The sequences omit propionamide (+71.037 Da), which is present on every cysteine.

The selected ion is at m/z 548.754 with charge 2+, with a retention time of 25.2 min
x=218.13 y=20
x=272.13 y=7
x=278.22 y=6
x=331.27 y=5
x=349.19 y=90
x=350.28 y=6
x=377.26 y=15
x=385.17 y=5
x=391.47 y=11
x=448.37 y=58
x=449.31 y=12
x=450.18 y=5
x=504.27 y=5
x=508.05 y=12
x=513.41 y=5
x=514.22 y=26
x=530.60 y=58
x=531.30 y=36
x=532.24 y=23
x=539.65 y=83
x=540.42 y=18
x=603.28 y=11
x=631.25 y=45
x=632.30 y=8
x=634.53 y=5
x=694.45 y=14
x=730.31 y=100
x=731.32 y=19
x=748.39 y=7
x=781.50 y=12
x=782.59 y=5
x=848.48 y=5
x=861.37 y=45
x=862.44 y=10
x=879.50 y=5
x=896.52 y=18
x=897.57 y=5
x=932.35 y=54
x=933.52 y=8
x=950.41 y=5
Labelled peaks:
  218.13 y2 +AK
  349.19 y3 +M
  448.37 y4 +V
  694.45 y6 +M(ox)V
  781.50 y7 +S
  391.47 y7++
  896.52 y8 +D
  748.39 b7
  331.27 y3-H2O
  385.17 b4-H2O
  631.25 b6-H2O
  730.31 b7-H2O
  861.37 b8-H2O
  539.65 prec-H2O++
  350.28 y3 13C
  449.31 y4 13C
  632.30 b6-H2O 13C
  731.32 b7-H2O 13C
  782.59 y7 13C
  862.44 b8-H2O 13C
  897.57 y8 13C
Best candidate: EADSM(ox)VVMAK [99%]
Theoretical neutral mass: 1095.4940 Da
Share of listed intensity explained: 65%
Bond coverage: 6 of 9
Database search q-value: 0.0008
Protein match: Proline--tRNA ligase 2 (proS2, Q18CD7)
Position in protein: 470-479

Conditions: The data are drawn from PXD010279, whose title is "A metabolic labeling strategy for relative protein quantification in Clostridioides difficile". The specimen is from Clostridioides difficile 630. The sample: strain: 630Δerm; material: cells; extract: cytosolic protein fraction; medium: brain heart infusion (BHI) complex medium; time: late exponential phase; internal standard: 15N-labelled cells grown on 15N-CDCM. The proteins underwent trypsin digestion. MS instrument: LTQ Orbitrap Velos | fragmentation: CID. Expect fragment mass errors of up to 0.5 m/z.